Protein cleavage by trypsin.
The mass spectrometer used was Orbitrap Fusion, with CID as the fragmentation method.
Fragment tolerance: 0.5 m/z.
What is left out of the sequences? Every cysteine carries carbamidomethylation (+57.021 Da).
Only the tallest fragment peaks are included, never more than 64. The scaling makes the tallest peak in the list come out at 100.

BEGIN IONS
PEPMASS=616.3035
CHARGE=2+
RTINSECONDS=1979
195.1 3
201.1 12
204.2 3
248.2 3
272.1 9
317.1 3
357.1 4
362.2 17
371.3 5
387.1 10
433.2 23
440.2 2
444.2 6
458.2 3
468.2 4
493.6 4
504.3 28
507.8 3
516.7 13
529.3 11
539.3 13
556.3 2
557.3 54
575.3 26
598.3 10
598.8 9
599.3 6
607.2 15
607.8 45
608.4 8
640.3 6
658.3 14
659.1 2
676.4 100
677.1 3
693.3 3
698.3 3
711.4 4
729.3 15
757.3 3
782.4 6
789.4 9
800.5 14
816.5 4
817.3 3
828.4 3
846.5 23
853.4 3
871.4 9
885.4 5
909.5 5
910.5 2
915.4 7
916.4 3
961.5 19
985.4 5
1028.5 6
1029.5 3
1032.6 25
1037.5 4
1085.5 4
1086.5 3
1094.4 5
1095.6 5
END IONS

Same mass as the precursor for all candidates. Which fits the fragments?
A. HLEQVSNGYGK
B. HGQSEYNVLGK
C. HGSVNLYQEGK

B.

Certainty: almost certain, 99%
Peaks accounted for:
ion	m/z
b2	195.1
y2	204.2
y3	317.1
b5	539.3
prec-18^2	607.2
y6-17	676.4
y6	693.3
b7	816.5
y8	909.5
y8 isotope	910.5
b8	915.4
b8 isotope	916.4
b9	1028.5
b9 isotope	1029.5
y9	1037.5
b10	1085.5
b10 isotope	1086.5